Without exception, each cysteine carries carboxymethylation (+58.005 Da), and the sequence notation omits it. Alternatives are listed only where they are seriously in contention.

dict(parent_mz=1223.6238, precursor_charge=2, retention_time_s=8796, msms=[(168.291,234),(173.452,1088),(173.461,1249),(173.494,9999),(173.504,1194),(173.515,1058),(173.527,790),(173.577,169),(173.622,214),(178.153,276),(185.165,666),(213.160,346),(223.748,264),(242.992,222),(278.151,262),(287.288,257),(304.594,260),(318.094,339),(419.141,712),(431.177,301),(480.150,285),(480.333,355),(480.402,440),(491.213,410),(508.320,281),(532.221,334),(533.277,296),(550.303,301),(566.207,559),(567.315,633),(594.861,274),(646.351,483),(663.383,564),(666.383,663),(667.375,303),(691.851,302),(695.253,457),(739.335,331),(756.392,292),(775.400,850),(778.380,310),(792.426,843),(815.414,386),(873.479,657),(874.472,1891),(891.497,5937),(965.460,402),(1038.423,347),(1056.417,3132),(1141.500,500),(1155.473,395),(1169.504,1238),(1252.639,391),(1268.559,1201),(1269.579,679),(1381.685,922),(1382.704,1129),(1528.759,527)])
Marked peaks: internal SDD 318.09; internal TSDD 419.14; internal SDDL 431.18; internal PTYE 491.21; b6-NH3 533.28; b6 550.30; internal PLNLE 567.32; b7-NH3 646.35; b7 663.38; internal PLNLEV 666.38; internal PTYEFT 739.34; b8-NH3 775.40; b8 792.43; b9-H2O 873.48; b9-NH3 874.47; b9 891.50; b12 1252.64; b13 1381.69; b14 1528.76
Candidates, best first:
1) GPAPLNLEVPTYEFTSDDLVIVG (0.90)
Mods: none; Precursor error: +0.6 ppm; Matched intensity: 35%; Cleavages seen: 7 of 22; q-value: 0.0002; Precursor neutral mass: 2445.233 Da; Order taken from the database: G1-N6, P10-Y12, T15-G23

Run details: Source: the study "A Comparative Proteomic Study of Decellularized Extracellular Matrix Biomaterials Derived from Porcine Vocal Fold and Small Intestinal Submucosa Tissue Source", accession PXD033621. Sampled organism(s): Sus scrofa. Protein cleavage by trypsin. Instrument: Orbitrap Fusion.